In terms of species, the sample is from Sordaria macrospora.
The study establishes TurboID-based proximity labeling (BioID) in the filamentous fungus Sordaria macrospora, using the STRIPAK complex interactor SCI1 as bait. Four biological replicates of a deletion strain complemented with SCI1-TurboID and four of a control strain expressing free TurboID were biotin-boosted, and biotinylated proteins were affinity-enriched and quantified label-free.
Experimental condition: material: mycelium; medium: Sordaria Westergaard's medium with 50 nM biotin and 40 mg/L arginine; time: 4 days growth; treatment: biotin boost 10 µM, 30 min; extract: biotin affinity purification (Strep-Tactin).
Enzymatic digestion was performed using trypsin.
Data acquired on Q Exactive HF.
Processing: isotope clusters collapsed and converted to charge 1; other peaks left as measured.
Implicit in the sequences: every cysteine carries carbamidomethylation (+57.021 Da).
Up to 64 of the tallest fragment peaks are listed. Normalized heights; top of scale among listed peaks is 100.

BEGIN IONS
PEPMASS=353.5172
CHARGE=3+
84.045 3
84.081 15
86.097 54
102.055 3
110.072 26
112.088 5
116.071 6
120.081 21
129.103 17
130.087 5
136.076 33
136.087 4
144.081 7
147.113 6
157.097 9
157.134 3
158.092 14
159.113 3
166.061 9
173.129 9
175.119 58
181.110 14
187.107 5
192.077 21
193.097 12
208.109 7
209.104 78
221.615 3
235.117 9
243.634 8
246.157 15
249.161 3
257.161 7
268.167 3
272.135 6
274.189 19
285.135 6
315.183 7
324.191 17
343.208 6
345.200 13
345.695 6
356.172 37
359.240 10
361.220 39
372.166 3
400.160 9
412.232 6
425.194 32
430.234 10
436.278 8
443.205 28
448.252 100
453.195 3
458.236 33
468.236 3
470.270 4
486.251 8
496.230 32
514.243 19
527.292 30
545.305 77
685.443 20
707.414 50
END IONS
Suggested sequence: AHFSAPSSVR, very high, 99%
Mods: none
Molecular formula: C46H71N15O14
Calculated monoisotopic mass: 1057.5305 Da
Mass error: -0.7 ppm
Bond coverage: 8 of 9
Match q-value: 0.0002
Protein: KOW domain-containing protein (SMACR_07803, A0A8S8ZH19)
Observed mass: 1057.530 Da
Order not fixed by the main ion series: A1-H2
Fragment matches:
imm. H	110.072
imm. R-NH3	112.088
imm. F	120.081
y1-NH3	158.092
SV-CO internal	159.113
y1	175.119
a2	181.110
SV internal	187.107
b2	209.104
y2-NH3	257.161
y2	274.189
HF internal	285.135
y3-H2O	343.208
b3	356.172
y3	361.220
HFS internal	372.166
b4-H2O	425.194
b4	443.205
y4	448.252
a5	486.251
b5-H2O	496.230
b5	514.243
y5-H2O	527.292
y5	545.305